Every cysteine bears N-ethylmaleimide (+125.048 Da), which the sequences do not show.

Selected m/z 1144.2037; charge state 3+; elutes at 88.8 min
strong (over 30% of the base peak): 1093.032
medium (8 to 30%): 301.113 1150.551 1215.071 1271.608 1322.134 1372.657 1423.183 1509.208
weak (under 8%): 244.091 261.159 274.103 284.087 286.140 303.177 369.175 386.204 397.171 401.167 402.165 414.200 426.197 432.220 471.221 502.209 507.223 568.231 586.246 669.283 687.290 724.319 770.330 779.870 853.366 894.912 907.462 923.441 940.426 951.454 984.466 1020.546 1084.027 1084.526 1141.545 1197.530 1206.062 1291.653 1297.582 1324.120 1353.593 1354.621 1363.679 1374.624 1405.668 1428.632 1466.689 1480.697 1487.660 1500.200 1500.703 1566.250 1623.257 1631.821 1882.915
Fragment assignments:
ion	m/z
y2 +QR	303.177
y3 +E	432.220
y5 +YE	724.319
y6 +E	853.366
y12^2	779.870
y14^2 +TE	894.912
y15^2 +I	951.454
y18^2 +PSV	1093.032
y19^2 +D	1150.551
y20^2 +E	1215.071
y21^2 +L	1271.608
y22^2 +T	1322.134
y23^2 +T	1372.657
y24^2 +T	1423.183
y25^2 +D	1480.697
y26^2 +G	1509.208
y28^2 +DL	1623.257
b3 +GQD	301.113
b4 +L	414.200
b5 +G	471.221
b6 +D	586.246
b7 +T	687.290
b27^2	1500.200
y10-NH3	1297.582
y11-NH3	1428.632
y18-H2O^2	1084.027
y18-NH3^2	1084.526
y19-H2O^2	1141.545
y20-H2O^2	1206.062
y26-NH3^2	1500.703
b3-NH3	284.087
b4-NH3	397.171
b6-H2O	568.231
b7-H2O	669.283
b8-H2O	770.330
b10-H2O	984.466
a4	386.204
internal QD	244.091
internal GDT	274.103
internal DLG	286.140
internal DLGD	401.167
Peptide candidates:
* GQDLGDTTTLEDPSVITEIMSAFREYEEQR 99%
Elemental formula: C145H228N38O56S; Mass error: +0.3 ppm; Share of listed intensity explained: 88%; Bonds covered: 18 of 29; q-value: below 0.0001; Protein: Acetyl-coenzyme A synthetase (Acss1, D3ZZN3); Protein positions: 649-678; Order not shown by the fragments: G1-Q2, P13-V15, T17-E18, I19-R24, Y26-E27, Q29-R30

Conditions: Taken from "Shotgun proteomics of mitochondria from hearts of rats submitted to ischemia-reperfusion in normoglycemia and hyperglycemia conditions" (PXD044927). The sample was sourced from Rattus norvegicus. Cleaved with trypsin. The instrument was Q Exactive HF.